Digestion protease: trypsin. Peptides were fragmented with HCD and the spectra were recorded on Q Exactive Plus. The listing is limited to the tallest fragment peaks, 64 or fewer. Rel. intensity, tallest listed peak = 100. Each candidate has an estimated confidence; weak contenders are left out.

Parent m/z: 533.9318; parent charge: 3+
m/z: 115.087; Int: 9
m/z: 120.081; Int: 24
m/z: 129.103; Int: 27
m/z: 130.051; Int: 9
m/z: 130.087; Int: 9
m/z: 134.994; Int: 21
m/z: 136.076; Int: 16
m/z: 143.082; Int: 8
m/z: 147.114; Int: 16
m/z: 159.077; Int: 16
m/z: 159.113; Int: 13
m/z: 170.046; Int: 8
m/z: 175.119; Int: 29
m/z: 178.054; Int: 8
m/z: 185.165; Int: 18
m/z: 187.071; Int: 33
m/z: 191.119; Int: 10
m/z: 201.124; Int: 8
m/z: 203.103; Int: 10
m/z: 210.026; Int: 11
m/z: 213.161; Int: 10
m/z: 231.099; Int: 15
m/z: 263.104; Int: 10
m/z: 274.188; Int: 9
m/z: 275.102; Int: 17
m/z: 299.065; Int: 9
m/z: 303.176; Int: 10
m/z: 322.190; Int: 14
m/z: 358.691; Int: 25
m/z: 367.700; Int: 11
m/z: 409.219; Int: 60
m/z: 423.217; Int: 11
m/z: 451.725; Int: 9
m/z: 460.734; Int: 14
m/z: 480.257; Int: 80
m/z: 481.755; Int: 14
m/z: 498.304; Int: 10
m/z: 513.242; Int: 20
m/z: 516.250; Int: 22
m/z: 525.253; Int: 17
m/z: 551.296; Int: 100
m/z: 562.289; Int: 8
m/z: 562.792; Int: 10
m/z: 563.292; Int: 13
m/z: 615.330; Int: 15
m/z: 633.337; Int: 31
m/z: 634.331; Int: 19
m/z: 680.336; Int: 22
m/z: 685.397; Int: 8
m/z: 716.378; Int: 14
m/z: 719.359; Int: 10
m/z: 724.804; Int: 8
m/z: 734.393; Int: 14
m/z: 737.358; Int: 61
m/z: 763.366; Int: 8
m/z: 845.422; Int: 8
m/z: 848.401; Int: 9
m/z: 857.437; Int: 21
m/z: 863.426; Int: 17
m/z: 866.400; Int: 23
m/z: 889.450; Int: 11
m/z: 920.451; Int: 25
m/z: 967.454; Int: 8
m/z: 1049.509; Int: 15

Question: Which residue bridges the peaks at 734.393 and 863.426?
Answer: Peak-to-peak difference 129.033; matches glutamate (E), residue mass 129.043.

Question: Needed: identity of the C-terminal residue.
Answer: That is arginine (R).

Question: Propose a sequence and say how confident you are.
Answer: PPHTTVTEGEAASFR - very strong

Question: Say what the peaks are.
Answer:
internal AA-28 115.087
imm(F) 120.081
internal AA 143.082
internal AS 159.077
y1 175.119
internal EG 187.071
internal TV 201.124
internal TT 203.103
internal TE 231.099
y2 322.190
b7-18^2 358.691
b7^2 367.700
y3 409.219
b8-18^2 423.217
b9-18^2 451.725
b9^2 460.734
y4 480.257
b5-18 516.250
b10^2 525.253
y5 551.296
b6-18 615.330
b6 633.337
y6 680.336
b7-18 716.378
y7-18 719.359
b7 734.393
y7 737.358
b8-18 845.422
y8-18 848.401
b8 863.426
y8 866.400
b9 920.451
y9 967.454
b10 1049.509

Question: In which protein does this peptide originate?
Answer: Basement membrane-specific heparan sulfate proteoglycan core protein (WBGene00099475, A0A8R1YA67, Pristionchus pacificus), residues 2057 to 2071.

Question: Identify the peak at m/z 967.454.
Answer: What appears at m/z 967.454 is y9, namely the last 9 residues (TEGEAASFR), charge 1+.

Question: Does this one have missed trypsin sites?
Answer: None.

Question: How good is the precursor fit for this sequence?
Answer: Error +2.9 ppm vs. calculated m/z 533.9302.